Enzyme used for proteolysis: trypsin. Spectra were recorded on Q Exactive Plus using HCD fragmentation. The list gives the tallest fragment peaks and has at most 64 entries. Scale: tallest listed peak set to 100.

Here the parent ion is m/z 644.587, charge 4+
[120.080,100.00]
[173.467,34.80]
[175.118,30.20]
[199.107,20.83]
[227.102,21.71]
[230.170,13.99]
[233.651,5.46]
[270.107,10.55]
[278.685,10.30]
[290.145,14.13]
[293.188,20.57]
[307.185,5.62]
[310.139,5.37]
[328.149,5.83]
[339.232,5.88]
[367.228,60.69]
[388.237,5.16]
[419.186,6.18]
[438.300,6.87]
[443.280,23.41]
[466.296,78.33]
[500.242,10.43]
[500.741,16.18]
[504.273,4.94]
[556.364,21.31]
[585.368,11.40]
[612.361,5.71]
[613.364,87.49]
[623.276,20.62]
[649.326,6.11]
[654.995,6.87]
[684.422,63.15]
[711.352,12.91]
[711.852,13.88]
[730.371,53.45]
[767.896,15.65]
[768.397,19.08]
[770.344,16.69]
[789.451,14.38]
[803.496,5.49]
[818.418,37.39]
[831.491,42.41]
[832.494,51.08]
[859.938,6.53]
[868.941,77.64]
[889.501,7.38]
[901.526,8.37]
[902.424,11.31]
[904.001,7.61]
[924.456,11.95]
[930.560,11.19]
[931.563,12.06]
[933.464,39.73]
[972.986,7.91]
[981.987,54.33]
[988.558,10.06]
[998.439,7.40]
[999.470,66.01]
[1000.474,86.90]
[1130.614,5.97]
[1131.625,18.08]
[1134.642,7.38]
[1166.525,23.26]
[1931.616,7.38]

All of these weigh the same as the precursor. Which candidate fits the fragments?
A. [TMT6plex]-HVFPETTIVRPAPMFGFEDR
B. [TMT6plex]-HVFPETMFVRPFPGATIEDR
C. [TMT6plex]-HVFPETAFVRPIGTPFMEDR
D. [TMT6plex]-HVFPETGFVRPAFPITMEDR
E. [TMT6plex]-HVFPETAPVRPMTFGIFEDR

A; [TMT6plex]-HVFPETTIVRPAPMFGFEDR. Number of matched b and y ions: 20 for A, 13 for B, 13 for C, 13 for D and 13 for E.

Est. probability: 99%
Peaks accounted for: 120.080 F immonium, 175.118 y1, 199.107 PE-28 internal, 227.102 PE internal, 230.170 whole tag, 233.651 b2^2+, 290.145 y2, 307.185 b3^2+, 310.139 PET-18 internal, 328.149 PET internal, 339.232 a1, 367.228 b1, 419.186 y3, 438.300 a2, 466.296 b2, 585.368 a3, 613.364 b3, 623.276 y5, 654.995 y17^3+, 711.352 y12^2+, 711.852 y12^2+ M+1, 767.896 y13^2+, 768.397 y13^2+ M+1, 770.344 y6, 789.451 b12^2+, 818.418 y14^2+, 859.938 y15-18^2+, 868.941 y15^2+, 924.456 y16-18^2+, 933.464 y16^2+, 972.986 y17-18^2+, 981.987 y17^2+, 998.439 y8, 1166.525 y10
Another precursor seems to contribute: [TMT6plex]-NVIQFVPGDPEEVTR [z=3] - 443.280 b2, 504.273 y4, 556.364 b3, 684.422 b4, 730.371 y6, 831.491 b5, 902.424 y8, 930.560 b6, 999.470 y9